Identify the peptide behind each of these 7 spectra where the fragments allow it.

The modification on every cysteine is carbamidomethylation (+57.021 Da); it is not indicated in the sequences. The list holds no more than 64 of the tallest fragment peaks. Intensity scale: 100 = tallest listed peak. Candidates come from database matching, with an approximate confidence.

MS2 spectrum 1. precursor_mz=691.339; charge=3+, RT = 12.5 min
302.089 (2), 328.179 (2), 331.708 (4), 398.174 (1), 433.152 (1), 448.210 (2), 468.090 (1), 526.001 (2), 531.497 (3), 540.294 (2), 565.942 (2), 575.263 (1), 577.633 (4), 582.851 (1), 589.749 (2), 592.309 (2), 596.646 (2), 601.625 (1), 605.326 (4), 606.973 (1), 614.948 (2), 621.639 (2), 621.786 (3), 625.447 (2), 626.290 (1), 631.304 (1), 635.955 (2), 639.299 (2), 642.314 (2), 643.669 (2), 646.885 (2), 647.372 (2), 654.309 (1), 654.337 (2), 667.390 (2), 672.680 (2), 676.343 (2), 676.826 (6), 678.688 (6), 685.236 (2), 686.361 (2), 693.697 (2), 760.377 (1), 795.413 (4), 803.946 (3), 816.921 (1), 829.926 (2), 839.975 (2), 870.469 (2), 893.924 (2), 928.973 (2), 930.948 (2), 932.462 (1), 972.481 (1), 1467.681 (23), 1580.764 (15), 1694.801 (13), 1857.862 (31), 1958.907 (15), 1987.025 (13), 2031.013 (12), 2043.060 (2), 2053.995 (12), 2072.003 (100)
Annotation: y7 at 795.413, y13 2+ at 676.826, y14 +D at 1467.681, y15 +L at 1580.764, y16 +N at 1694.801, y17 +Y at 1857.862, y18 +T at 1958.907, b5 at 605.326, b12 2+ at 639.299, precursor at 2072.003
Leading candidate: LTYNLDGGDRTADVSAFTR
P(correct): 0.45

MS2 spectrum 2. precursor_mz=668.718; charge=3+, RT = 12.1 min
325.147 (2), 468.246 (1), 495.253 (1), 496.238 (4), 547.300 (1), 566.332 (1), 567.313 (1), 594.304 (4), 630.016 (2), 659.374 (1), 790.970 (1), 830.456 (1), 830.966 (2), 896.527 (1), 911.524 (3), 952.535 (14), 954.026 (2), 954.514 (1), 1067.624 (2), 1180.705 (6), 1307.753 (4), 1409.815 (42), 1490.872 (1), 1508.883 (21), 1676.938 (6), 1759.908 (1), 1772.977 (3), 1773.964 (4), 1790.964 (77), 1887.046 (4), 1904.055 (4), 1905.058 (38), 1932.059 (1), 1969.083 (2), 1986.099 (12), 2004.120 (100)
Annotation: y8 at 911.524, y9 +R at 1067.624, y10 +I at 1180.705, y12 +TQ at 1409.815, y13 +V at 1508.883, y15 +N(-nh3)A at 1676.938, y17 +LD at 1905.058, b5 at 496.238, b10 2+ at 547.300, y13-H2O at 1490.872, y15-NH3 2+ at 830.456, y16-H2O at 1773.964, y17-H2O at 1887.046, a5 at 468.246, precursor at 2004.120
Leading candidate: VLDN(-nh3)AVTQIRPLQQQGIK
P(correct): 0.40

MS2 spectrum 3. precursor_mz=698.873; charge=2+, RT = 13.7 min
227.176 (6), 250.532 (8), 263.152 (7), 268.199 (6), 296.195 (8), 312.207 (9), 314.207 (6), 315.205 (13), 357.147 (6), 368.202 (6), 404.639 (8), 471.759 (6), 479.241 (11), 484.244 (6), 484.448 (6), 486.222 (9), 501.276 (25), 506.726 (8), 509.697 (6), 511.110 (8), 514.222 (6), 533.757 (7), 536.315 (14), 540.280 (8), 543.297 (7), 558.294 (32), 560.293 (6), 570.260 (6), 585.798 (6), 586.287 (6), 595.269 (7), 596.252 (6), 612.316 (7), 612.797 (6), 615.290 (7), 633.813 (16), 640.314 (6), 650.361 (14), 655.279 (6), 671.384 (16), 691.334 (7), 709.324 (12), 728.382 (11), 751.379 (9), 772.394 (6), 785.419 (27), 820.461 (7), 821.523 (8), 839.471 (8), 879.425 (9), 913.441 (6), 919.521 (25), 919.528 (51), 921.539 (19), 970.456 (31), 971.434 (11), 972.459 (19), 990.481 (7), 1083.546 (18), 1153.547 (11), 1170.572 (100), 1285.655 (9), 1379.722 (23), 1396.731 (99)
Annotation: b5 at 501.276, b5-NH3 at 484.244, b6-NH3 at 615.290
Leading candidate: KISGDMRGIQYK selected as M+1
P(correct): 0.35

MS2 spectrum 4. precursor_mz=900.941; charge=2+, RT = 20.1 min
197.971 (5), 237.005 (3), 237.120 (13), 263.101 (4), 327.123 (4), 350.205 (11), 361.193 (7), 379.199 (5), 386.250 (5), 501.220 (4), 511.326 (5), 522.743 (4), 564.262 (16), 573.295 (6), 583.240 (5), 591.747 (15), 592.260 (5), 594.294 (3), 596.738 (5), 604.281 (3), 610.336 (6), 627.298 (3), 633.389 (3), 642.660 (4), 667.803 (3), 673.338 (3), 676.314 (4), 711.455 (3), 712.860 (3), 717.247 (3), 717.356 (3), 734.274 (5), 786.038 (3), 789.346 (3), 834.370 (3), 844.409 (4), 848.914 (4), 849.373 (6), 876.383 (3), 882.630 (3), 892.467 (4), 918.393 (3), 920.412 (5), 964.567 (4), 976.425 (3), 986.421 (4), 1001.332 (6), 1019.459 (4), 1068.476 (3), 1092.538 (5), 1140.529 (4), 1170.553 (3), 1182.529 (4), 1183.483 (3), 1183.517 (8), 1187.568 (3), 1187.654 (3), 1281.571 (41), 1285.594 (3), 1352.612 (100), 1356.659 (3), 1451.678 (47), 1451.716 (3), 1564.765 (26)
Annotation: y2 +FA at 237.120, y3 +I at 350.205, b5 at 564.262, b9 at 849.373, b10 +A at 920.412, b13 +FDV at 1281.571, b14 +A at 1352.612, b15 +V at 1451.678, b16 +I at 1564.765, FD internal at 263.101
Leading candidate: YTLADGGGNAFDVAVIFA
P(correct): 0.90
Calculated monoisotopic mass: 1799.8730 Da | Backbone bonds with an ion: 7 of 17 | Termini: one end was not made by the enzyme

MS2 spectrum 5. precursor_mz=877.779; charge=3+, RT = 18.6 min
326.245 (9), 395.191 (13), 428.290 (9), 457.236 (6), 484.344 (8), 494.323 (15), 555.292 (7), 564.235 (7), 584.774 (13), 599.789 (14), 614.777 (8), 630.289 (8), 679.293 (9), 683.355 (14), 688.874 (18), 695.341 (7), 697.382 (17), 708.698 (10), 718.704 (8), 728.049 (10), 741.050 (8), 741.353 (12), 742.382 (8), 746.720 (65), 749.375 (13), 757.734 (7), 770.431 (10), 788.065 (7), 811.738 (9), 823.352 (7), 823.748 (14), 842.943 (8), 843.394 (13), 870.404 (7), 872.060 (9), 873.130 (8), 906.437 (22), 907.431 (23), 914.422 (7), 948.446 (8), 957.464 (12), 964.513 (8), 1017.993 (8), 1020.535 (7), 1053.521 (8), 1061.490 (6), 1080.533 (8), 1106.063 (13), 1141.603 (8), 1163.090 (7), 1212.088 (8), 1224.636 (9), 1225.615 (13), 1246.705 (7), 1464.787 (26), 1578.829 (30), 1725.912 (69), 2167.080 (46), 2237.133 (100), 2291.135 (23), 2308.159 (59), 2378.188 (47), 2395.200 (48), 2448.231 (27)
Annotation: y4 at 395.191, y9 at 906.437, b3 +VLL at 326.245, b13 at 1246.705, b14 2+ +F at 697.382, b15 +A at 1464.787, b16 +N at 1578.829, b17 +F at 1725.912, b22 at 2237.133, b23 +A at 2308.159, b24 +S at 2395.200, b14-NH3 2+ at 688.874, b23-NH3 at 2291.135, b24-NH3 at 2378.188, b25-H2O at 2448.231, b25-H2O 2+ at 1224.636
Leading candidate: VLLSVLGNHQGAGFANFPSQQAASAF
P(correct): 0.90
Calculated monoisotopic mass: 2630.3241 Da | Backbone bonds with an ion: 9 of 25 | Termini: one end was not made by the enzyme

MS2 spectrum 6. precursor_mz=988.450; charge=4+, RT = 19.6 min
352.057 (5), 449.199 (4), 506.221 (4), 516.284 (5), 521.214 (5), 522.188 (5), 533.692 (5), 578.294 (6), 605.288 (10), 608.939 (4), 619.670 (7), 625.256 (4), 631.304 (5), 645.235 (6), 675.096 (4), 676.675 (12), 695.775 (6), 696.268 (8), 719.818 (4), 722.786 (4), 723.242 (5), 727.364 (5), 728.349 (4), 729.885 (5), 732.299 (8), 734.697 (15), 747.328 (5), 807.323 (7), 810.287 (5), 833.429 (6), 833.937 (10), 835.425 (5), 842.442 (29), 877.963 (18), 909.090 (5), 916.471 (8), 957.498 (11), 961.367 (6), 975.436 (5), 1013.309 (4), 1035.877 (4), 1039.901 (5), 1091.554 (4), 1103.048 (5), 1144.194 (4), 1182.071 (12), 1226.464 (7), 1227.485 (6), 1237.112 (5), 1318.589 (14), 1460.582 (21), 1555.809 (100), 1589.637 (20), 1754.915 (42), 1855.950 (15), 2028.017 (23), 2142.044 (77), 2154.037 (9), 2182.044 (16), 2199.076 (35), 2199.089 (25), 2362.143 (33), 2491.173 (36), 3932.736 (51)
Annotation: y13 2+ at 729.885, y14 +P at 1555.809, y15 2+ +Q at 842.442, y16 +A at 1754.915, y16 2+ at 877.963, y17 +T at 1855.950, y19 +N(deam)G at 2028.017, y19 3+ at 676.675, y20 +N at 2142.044, y21 +G at 2199.076, y22 +Y at 2362.143, y23 +E at 2491.173, y25 3+ +YA at 909.090, b4 at 449.199, b5 +G at 506.221, b6 +V at 605.288, b11 at 1226.464, b13 +YA at 1460.582, b14 +E at 1589.637, y15-H2O 2+ at 833.429, y15-NH3 2+ at 833.937, y21-NH3 at 2182.044
Leading candidate: YGLDGVDFDDEYAEYGNN(deam)GTAQPNDSSFVHLVTALR
P(correct): 0.50
Lower-ranked matches: YGLDGVDFDDEYAEYGNNGTAQPNDSSFVHLVTALR selected as M+1 (0.15); YGLDGVDFDDEYAEYGN(deam)NGTAQPNDSSFVHLVTALR (0.10)

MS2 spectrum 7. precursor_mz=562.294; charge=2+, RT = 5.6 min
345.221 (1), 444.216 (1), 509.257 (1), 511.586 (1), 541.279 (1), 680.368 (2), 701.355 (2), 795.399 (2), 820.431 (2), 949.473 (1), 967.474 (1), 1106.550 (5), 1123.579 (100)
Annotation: y6 at 680.368, y7 +D at 795.399, y9 +TA at 967.474, b4 at 444.216, b7 +VSA at 701.355, b9 +FT at 949.473, precursor at 1123.579
Leading candidate: RTADVSAFTR
P(correct): 0.90
Calculated monoisotopic mass: 1122.5782 Da | Backbone bonds with an ion: 5 of 9 | Termini: one end was not made by the enzyme

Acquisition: Cleavage enzyme: trypsin. The fragmentation method was CID, and the measurements were made on timsTOF Pro.